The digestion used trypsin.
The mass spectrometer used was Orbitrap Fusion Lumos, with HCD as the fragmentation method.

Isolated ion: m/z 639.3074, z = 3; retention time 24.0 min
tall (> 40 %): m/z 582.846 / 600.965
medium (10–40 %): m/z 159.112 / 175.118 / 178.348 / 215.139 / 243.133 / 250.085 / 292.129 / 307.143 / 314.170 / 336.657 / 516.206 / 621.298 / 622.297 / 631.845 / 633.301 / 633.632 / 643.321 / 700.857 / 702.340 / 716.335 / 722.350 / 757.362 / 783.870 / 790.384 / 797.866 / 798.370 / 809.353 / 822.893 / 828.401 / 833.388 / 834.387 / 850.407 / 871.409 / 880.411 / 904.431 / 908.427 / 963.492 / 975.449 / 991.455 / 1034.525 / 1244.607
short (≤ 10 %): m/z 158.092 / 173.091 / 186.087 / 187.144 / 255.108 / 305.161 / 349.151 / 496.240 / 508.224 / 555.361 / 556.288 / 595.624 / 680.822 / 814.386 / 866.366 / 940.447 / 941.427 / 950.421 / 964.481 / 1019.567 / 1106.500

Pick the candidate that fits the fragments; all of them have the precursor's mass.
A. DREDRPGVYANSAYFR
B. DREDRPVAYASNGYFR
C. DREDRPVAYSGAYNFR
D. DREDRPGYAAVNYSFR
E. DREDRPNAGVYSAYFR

DREDRPGVYANSAYFR, candidate A.

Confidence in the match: very strong, 99%
Peaks accounted for: y1 (175.118) | y4 (556.288) | y5 (643.321) | y6 (757.362) | y7 (828.401) | y8++ (496.240) | y11 (1244.607) | y12++ (700.857) | y14++ (822.893) | y15+++ (600.965) | b4 (516.206) | b5++ (336.657) | b12++ (680.822) | b13++ (716.335) | b14++ (797.866) | b15++ (871.409) | y1-NH3 (158.092) | y2-NH3 (305.161) | y14-NH3++ (814.386) | b2-NH3 (255.108) | b7-NH3 (809.353) | b8-NH3 (908.427) | precursor-H2O+++ (633.301) | precursor-NH3+++ (633.632) | YAN internal (349.151) | b14++ 13C (798.370)
Likely interfering peptide: ELALQTSQVC[Carbamidomethyl]K/2 at m/z 638.83, with b2 (243.133) | y2 (307.143) | b3 (314.170) | y6 (722.350) | y7 (850.407) | y8 (963.492) | y9 (1034.525)